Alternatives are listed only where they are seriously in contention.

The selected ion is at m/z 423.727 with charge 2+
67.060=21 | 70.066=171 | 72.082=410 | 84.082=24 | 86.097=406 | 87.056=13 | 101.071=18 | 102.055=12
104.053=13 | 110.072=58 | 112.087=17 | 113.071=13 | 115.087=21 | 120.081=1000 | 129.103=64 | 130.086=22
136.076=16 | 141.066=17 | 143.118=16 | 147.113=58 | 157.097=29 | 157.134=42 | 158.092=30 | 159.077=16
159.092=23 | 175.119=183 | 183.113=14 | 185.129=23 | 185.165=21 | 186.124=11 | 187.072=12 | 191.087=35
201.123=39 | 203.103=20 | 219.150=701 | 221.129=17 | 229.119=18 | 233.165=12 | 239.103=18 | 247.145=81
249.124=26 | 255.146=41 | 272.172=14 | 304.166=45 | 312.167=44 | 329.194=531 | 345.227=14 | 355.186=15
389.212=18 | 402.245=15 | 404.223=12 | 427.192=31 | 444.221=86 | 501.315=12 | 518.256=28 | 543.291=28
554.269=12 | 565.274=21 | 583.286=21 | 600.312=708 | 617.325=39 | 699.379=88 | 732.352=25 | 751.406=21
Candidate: FVGVDGPR, probability 99%
PTMs: none; Matched intensity: 77%; Backbone bonds with an ion: 7 of 7; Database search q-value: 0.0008; Species: Streptomyces rimosus; Measured neutral mass: 845.439 Da
Fragment matches: 70.07: imm(P), 72.08: imm(V), 112.09: imm(R-NH3), 120.08: imm(F), 129.10: internal VG-CO, 157.10: internal VG, 158.09: y1-NH3, 175.12: y1, 219.15: a2, 247.15: b2, 255.15: y2-NH3, 272.17: y2, 304.17: b3, 312.17: y3-NH3, 329.19: y3, 427.19: y4-NH3, 444.22: y4, 543.29: y5, 583.29: y6-NH3, 600.31: y6, 699.38: y7

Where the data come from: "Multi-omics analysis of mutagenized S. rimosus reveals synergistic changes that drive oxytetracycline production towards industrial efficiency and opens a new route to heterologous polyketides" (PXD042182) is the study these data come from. Sample source (organism): Streptomyces rimosus subsp. rimosus. Peptides were produced with trypsin as the protease. Source instrument: Q Exactive HF. Charge deconvolution was applied to those fragments whose charge was readable.